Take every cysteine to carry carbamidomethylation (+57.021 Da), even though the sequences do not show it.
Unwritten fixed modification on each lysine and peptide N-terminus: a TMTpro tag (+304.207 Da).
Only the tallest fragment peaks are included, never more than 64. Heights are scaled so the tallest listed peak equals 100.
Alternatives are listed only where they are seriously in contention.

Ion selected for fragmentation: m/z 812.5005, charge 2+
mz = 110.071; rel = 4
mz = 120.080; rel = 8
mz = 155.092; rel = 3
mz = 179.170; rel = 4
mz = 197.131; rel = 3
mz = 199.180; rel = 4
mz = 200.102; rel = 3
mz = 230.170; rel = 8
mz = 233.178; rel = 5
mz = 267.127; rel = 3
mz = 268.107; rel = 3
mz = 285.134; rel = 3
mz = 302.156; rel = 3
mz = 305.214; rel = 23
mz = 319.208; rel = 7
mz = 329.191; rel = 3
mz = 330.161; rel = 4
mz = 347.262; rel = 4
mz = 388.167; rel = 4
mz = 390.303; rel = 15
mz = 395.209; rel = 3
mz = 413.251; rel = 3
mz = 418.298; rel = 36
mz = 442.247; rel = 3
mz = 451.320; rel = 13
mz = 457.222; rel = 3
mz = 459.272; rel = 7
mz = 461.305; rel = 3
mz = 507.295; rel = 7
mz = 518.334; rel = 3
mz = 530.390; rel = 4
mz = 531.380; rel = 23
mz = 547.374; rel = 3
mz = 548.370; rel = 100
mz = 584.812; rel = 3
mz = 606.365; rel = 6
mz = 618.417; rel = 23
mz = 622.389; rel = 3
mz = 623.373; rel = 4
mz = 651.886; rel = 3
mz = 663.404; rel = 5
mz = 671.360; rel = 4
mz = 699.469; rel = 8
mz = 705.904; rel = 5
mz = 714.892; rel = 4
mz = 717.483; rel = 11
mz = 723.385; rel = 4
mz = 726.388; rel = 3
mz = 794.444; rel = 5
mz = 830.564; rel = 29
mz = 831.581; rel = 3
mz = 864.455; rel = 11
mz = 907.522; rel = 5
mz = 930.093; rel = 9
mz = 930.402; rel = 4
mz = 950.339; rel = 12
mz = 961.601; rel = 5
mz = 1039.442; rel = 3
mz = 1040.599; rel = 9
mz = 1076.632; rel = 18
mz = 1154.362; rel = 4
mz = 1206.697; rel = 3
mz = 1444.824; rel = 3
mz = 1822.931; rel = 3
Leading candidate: LLSVLMDPK
Certainty: very high, 99%
Modified residues: only the fixed ones
Mass error: -3.8 ppm
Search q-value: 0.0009
Source protein: Rho GTPase-activating protein 26 (ARHGAP26, Q9UNA1)
Protein positions: 423-431
Organism: Homo sapiens
Order not fixed by the main ion series: none
Peak labels: 451.320 y1; 548.370 y2; 663.404 y3; 794.444 y4; 907.522 y5; 1206.697 y8; 418.298 b1; 531.380 b2; 618.417 b3; 717.483 b4; 830.564 b5; 961.601 b6; 1076.632 b7; 699.469 b4-H2O; 390.303 a1; 305.214 tag ion

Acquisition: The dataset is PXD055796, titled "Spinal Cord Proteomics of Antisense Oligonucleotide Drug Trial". This one is from Homo sapiens. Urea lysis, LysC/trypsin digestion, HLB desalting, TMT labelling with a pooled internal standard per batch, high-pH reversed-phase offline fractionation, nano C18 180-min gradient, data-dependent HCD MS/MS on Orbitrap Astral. Sample details: run type: fraction series; material: spinal cord tissue; extract: high-pH reversed-phase peptide fraction; fraction: 43. Proteins were cut into peptides with trypsin. Acquisition: HCD on Orbitrap Astral.